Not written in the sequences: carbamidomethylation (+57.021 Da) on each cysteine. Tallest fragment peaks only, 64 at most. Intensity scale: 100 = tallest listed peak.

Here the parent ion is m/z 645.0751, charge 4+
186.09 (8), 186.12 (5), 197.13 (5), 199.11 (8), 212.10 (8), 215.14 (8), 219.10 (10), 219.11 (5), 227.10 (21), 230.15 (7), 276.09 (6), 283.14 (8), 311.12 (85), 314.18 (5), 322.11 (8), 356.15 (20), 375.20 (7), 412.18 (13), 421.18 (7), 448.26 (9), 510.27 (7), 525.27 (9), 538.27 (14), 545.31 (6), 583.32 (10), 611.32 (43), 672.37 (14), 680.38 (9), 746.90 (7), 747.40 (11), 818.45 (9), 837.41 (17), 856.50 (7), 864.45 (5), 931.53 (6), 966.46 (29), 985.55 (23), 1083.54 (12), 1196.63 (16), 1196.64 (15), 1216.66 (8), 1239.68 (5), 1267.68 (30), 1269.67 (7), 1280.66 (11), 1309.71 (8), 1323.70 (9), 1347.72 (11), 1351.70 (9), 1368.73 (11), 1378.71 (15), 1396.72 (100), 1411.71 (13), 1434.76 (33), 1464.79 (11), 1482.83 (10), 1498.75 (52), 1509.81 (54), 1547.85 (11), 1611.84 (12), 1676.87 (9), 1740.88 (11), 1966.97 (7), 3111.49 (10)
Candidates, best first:
1. TKAFYPEEISSM[Oxidation]VLTKM[Oxidation]KEIAE, good, 90%
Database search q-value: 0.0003 | Protein match: Heat shock 70 kDa protein 1A (HSPA1A, P0DMV8)
What each peak is:
* 219.10 = y2
* 230.15 = b2
* 322.11 = internal-SSM[Oxidation]
* 356.15 = internal-PEE
* 421.18 = internal-SSM[Oxidation]V
* 448.26 = b4
* 510.27 = internal-KAFY
* 583.32 = a5
* 611.32 = b5
* 837.41 = b7
* 864.45 = y7
* 966.46 = b8
* 1347.72 = y12-CH4SO
* 1411.71 = y12
* 1434.76 = y13-CH4SO
* 1498.75 = y13
* 1611.84 = y14
* 1676.87 = y15-CH4SO
* 1740.88 = y15
* 1966.97 = y17

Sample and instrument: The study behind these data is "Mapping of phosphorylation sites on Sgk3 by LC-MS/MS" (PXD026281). Organism of origin: Homo sapiens. The digestion used Glu-C. Spectra were acquired on Q Exactive. Where isotope peaks gave a fragment's charge, it was converted to its singly charged m/z.